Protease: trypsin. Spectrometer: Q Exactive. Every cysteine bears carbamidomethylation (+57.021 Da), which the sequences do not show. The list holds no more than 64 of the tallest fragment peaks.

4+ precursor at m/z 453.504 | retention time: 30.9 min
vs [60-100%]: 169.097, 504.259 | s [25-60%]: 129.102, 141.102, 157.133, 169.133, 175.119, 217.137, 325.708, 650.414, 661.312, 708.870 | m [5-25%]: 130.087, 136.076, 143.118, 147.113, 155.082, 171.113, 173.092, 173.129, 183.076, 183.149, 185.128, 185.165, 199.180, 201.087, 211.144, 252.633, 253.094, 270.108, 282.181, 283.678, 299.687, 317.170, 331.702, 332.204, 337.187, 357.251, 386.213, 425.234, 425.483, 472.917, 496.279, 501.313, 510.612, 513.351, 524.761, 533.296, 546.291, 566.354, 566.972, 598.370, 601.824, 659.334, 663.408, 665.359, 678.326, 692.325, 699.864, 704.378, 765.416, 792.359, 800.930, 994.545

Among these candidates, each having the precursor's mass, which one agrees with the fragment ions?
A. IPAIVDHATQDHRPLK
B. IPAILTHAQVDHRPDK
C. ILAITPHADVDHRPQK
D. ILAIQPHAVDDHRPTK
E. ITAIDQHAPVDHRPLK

Choose A, IPAIVDHATQDHRPLK.

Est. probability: 0.99
Ions assigned: y1-H2O at 129.10, y1-NH3 at 130.09, y1 at 147.11, a2 at 183.15, b2 at 211.14, b3 at 282.18, y5++ at 325.71, y3 at 357.25, y15++++ at 425.23, y15++++ 13C at 425.48, y12+++ at 472.92, PAIVD internal at 496.28, y13+++ at 510.61, y4 at 513.35, y9++ at 533.30, y10++ at 601.82, y5 at 650.41, y11++ at 659.33, y12-H2O++ at 699.86, y12++ at 708.87, y13++ at 765.42, y14++ at 800.93, y8 at 994.55